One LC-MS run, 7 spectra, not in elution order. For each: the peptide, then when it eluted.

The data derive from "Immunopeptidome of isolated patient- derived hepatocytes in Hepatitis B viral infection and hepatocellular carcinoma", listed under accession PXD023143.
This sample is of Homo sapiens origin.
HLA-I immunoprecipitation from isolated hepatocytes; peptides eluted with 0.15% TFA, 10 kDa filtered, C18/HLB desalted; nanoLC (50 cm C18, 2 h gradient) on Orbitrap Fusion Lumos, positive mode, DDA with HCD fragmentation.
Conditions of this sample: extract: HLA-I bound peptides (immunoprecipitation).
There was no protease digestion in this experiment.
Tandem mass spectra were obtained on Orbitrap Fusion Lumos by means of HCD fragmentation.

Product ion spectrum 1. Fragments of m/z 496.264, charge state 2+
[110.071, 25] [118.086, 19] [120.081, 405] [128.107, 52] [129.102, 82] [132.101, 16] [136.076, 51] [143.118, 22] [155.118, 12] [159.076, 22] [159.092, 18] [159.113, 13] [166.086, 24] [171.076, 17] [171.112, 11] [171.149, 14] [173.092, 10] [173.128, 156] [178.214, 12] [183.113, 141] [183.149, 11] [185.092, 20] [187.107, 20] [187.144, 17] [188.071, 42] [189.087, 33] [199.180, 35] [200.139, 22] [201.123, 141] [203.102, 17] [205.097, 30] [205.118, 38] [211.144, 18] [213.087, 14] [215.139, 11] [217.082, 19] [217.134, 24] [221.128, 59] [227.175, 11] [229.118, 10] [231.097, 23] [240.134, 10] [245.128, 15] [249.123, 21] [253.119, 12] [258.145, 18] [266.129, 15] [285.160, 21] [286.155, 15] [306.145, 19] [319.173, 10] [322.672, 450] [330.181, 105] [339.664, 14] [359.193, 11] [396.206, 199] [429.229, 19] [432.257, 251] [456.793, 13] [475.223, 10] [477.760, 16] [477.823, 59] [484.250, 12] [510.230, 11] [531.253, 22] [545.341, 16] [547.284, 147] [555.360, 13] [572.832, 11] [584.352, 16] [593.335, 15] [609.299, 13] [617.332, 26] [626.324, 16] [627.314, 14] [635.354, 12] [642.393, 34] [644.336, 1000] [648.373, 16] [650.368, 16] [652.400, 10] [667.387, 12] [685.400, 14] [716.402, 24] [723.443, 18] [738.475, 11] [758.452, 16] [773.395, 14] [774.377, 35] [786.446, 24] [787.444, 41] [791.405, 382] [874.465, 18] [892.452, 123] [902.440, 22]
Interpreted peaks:
132.101,y1 +L
432.257,y4 +GRS
547.284,y5 +D
644.336,y6 +P
322.672,y6++
791.405,y7 +F
396.206,y7++
892.452,y8 +T
201.123,b2 +VT
773.395,b7
626.324,y6-H2O
627.314,y6-NH3
774.377,y7-NH3
183.113,b2-H2O
330.181,b3-H2O
173.128,a2
185.092,int(PD-CO)
213.087,int(PD)
217.134,int(FP-CO)
221.128,int(TF-CO)
245.128,int(FP)
249.123,int(TF)
120.081,F immonium
Interpretation: VTFPDGRSL, probability 99%
Elution time: 57.9 minutes

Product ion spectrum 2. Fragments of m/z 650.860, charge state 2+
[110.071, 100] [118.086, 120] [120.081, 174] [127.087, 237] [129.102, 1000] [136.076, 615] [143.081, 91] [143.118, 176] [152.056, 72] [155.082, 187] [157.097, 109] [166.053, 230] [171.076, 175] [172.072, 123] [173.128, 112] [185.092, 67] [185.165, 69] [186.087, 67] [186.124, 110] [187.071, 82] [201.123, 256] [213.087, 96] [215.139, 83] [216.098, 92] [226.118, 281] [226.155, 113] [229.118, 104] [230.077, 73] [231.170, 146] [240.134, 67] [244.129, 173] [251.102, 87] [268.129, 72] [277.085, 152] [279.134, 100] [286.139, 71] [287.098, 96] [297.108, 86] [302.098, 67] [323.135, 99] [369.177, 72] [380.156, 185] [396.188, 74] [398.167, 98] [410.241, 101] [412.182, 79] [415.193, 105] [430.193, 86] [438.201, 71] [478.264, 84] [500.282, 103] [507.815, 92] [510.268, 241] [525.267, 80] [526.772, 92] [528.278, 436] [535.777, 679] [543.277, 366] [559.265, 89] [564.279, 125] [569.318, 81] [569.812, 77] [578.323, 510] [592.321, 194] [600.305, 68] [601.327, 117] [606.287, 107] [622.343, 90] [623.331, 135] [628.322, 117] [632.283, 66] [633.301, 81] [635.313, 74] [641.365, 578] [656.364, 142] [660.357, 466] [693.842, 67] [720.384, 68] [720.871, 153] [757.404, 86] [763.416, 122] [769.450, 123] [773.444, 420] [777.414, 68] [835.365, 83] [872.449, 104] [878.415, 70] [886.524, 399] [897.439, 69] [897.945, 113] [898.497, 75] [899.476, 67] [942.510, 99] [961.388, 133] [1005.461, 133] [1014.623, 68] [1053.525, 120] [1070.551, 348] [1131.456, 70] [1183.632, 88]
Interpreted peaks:
118.086,y1 +V
231.170,y2 +I
660.357,y6
773.444,y7 +I
886.524,y8 +L
1014.623,y9 +K
507.815,y9++
622.343,y11++ +ND
172.072,b2 +GN
287.098,b3 +D
415.193,b4 +K
528.278,b5 +L
641.365,b6 +I
769.450,b7 +K
898.497,b8 +E
478.264,b9++ +G
1070.551,b10 +D
535.777,b10++
1183.632,b11 +I
592.321,b11++
398.167,b4-NH3
510.268,b5-H2O
1053.525,b10-NH3
526.772,b10-H2O++
500.282,a5
286.139,int(GDI)
302.098,int(EGD)
430.193,int(KEGD)
Interpretation: GNDKLIKEGDIV, probability 99%
Elution time: 47.9 minutes

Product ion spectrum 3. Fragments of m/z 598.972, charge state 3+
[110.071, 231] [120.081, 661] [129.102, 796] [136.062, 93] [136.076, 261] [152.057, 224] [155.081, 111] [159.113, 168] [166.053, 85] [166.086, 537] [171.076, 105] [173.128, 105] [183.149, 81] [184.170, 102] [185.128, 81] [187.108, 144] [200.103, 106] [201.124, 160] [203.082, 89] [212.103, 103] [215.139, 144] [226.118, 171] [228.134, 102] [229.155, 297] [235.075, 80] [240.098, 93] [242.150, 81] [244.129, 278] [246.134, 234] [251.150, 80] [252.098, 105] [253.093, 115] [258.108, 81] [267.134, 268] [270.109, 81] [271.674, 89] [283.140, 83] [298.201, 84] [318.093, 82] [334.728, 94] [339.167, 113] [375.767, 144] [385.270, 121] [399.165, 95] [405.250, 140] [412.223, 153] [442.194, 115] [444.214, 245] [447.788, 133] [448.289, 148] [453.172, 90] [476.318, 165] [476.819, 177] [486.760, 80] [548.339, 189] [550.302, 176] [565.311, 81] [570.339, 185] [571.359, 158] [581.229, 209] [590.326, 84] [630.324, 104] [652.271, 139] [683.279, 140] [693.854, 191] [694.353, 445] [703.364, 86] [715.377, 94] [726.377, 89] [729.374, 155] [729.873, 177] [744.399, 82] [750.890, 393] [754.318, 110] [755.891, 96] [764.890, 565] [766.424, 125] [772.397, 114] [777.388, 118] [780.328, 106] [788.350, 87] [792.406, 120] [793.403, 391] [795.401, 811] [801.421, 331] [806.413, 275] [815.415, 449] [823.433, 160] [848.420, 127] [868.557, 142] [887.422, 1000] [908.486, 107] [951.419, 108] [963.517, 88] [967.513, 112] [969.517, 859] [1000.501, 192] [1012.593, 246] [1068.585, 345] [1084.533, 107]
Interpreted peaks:
166.086,y1 +F
267.134,y2 +T
565.311,y5 +RAA
694.353,y6 +E
795.401,y7 +T
908.486,y8 +L
848.420,y15++
187.108,b2 +VS
570.339,b5 +RQV
772.397,b7 +SD
887.422,b8 +D
444.214,b8++
1000.501,b9 +L
693.854,b12++ +TER
729.374,b13++ +A
764.890,b14++ +A
815.415,b15++ +T
339.167,y6-NH3++
777.388,y7-H2O
1084.533,b10-NH3
755.891,b14-H2O++
806.413,b15-H2O++
159.113,a2
744.399,a7
226.118,int(AAT-H2O)
244.129,int(AAT)
318.093,int(SDD)
120.081,F immonium
729.873,b13++ isotope
Interpretation: VSRQVSDDLTERAATF, probability 99%
Elution time: 53.0 minutes

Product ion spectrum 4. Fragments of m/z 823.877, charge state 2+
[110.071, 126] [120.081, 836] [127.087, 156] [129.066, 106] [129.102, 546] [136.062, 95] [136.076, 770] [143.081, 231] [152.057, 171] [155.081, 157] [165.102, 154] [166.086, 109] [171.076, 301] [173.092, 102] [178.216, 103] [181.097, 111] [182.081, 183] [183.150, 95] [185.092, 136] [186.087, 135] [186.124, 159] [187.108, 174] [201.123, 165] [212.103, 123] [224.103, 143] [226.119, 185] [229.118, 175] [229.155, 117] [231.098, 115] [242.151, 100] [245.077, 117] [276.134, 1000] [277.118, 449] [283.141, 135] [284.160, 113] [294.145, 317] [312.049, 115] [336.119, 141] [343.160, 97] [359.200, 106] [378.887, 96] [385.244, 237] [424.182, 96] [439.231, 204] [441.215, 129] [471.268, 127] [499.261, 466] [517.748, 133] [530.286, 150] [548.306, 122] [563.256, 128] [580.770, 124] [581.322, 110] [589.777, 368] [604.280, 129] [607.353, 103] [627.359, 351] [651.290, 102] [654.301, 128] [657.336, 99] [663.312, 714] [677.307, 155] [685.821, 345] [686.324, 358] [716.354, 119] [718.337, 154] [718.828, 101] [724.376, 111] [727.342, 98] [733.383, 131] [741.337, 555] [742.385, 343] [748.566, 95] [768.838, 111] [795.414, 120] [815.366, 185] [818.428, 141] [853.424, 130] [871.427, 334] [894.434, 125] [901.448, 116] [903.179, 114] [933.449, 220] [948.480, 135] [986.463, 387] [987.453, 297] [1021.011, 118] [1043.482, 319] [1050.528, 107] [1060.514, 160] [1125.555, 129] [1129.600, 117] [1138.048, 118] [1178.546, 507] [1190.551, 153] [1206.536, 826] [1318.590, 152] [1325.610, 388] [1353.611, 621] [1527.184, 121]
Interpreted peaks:
166.086,y1 +F
294.145,y2 +Q
441.215,y3 +F
604.280,y4 +Y
1318.590,y11
499.261,b5
627.359,b6 +K
742.385,b7 +D
871.427,b8 +E
986.463,b9 +D
1043.482,b10 +G
1206.536,b11 +Y
1353.611,b12 +F
677.307,b12++
741.337,b13++ +Q
276.134,y2-H2O
277.118,y2-NH3
424.182,y3-NH3
651.290,y11-NH3++
724.376,b7-H2O
853.424,b8-H2O
471.268,a5
1178.546,a11
1325.610,a12
815.366,parent-NH3++
336.119,int(DGY)
120.081,F immonium
136.076,Y immonium
Interpretation: GDRGIKDEDGYFQF, probability 99%
Elution time: 63.7 minutes

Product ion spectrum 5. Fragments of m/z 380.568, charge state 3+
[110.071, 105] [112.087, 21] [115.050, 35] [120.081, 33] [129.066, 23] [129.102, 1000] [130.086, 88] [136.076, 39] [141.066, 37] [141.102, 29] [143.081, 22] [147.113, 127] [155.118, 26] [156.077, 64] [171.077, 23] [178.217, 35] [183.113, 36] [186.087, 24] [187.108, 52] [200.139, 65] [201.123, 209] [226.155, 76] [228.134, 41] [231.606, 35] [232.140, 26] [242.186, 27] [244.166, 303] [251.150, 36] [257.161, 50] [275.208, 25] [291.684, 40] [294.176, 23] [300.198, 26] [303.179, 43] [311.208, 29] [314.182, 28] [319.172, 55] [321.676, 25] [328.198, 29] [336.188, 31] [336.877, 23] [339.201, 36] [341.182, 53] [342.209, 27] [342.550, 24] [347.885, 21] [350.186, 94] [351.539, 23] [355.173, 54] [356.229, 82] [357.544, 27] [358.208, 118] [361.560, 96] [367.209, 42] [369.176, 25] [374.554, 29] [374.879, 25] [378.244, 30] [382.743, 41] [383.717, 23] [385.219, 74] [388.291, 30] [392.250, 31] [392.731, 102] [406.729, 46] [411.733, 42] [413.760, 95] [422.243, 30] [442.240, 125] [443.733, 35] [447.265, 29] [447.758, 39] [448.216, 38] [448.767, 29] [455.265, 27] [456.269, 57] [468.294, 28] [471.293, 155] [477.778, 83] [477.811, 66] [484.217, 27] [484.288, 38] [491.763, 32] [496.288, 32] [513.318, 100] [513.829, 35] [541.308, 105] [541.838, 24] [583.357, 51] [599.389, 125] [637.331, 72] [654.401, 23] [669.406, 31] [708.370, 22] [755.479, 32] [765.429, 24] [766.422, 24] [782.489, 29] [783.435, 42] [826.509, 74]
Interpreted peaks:
147.113,y1 +K
244.166,y2 +P
358.208,y3 +N
471.293,y4 +I
599.389,y5 +K
300.198,y5++
755.479,y7 +GV
378.244,y7++
826.509,y8 +A
413.760,y8++
477.811,y9++ +K
541.838,y11++ +GA
361.560,y11+++
115.050,b2 +GG
186.087,b3 +A
314.182,b4 +K
385.219,b5 +A
442.240,b6 +G
541.308,b7 +V
669.406,b8 +K
782.489,b9 +I
448.767,b10++ +N
129.102,y1-H2O
130.086,y1-NH3
226.155,y2-H2O
341.182,y3-NH3
291.684,y5-NH3++
367.209,b5-H2O
382.743,b9-H2O++
513.318,a7
228.134,int(AGV)
257.161,int(GAK)
328.198,int(GAKA)
356.229,int(KIN)
Interpretation: GGAKAGVKINPK, probability 99%
Elution time: 21.9 minutes

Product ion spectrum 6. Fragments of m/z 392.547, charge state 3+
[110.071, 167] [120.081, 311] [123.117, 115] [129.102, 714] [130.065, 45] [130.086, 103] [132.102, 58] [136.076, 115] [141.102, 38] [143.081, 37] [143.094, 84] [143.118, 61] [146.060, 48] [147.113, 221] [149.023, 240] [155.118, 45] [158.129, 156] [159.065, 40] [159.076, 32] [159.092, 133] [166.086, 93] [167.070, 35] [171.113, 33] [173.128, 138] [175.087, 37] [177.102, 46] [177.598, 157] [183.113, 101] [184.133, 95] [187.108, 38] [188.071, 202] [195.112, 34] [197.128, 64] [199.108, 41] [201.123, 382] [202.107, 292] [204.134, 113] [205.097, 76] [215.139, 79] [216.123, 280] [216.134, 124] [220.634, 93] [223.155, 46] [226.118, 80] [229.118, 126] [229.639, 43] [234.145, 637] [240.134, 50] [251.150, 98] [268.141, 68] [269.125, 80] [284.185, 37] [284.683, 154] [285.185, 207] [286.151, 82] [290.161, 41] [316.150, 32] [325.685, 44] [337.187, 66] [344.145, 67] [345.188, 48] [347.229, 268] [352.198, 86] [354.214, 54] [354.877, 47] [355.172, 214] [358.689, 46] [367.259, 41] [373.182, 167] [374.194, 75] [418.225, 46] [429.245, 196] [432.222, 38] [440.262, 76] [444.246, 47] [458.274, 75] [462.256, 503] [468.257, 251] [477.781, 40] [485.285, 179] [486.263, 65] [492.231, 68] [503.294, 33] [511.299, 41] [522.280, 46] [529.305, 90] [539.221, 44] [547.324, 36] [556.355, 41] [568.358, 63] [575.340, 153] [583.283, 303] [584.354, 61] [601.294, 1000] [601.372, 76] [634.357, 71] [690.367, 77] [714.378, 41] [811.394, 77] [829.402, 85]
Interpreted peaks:
147.113,y1 +K
234.145,y2 +S
347.229,y3 +I
462.256,y4 +D
575.340,y5 +L
690.367,y6 +D
286.151,b2 +ER
373.182,b3 +S
486.263,b4 +L
601.294,b5 +D
714.378,b6 +L
829.402,b7 +D
129.102,y1-H2O
130.086,y1-NH3
216.134,y2-H2O
444.246,y4-H2O
268.141,b2-H2O
269.125,b2-NH3
355.172,b3-H2O
468.257,b4-H2O
583.283,b5-H2O
811.394,b7-H2O
345.188,a3
458.274,a4
316.150,int(SLD)
344.145,int(DLD)
Interpretation: ERSLDLDISK, probability 99%
Elution time: 46.1 minutes

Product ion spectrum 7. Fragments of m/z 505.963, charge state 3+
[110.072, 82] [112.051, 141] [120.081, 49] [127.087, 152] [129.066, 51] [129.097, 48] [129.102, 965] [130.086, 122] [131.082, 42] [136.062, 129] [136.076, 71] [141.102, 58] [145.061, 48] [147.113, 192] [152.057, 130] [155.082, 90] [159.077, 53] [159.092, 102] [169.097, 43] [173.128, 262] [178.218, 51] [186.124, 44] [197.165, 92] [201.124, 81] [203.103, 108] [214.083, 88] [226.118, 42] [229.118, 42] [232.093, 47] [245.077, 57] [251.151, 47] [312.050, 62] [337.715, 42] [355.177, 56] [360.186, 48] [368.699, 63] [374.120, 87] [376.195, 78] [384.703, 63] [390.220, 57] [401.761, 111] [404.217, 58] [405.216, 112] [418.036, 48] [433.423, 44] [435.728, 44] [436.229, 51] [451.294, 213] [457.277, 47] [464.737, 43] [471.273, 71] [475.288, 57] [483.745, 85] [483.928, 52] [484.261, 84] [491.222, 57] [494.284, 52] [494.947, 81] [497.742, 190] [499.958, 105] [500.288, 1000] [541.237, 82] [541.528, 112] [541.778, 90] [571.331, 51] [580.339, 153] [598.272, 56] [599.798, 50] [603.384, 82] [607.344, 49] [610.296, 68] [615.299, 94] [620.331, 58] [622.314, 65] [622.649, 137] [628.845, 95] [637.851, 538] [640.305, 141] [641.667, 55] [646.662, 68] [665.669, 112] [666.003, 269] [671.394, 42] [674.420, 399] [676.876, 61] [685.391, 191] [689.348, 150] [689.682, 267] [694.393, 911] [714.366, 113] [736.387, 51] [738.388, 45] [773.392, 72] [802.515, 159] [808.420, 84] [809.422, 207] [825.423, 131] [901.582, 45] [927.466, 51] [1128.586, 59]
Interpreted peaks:
147.113,y1 +K
475.288,y4 +QSL
603.384,y5 +K
674.420,y6 +A
337.715,y6++
802.515,y7 +K
401.761,y7++
901.582,y8 +V
451.294,y8++
580.339,y10++ +EE
637.851,y11++ +D
694.393,y12++ +L
615.299,b5
714.366,b6 +V
628.845,b11++
685.391,b12++ +L
129.102,y1-H2O
130.086,y1-NH3
457.277,y4-H2O
571.331,y10-H2O++
598.272,b5-NH3
620.331,b11-NH3++
676.876,b12-NH3++
499.958,parent-H2O+++
500.288,parent-NH3+++
173.128,int(SL-CO)
201.124,int(SL)
229.118,int(LD)
245.077,int(DE)
374.120,int(DEE)
Interpretation: KLDEEVKAKQSLK, probability 99%
Elution time: 29.0 minutes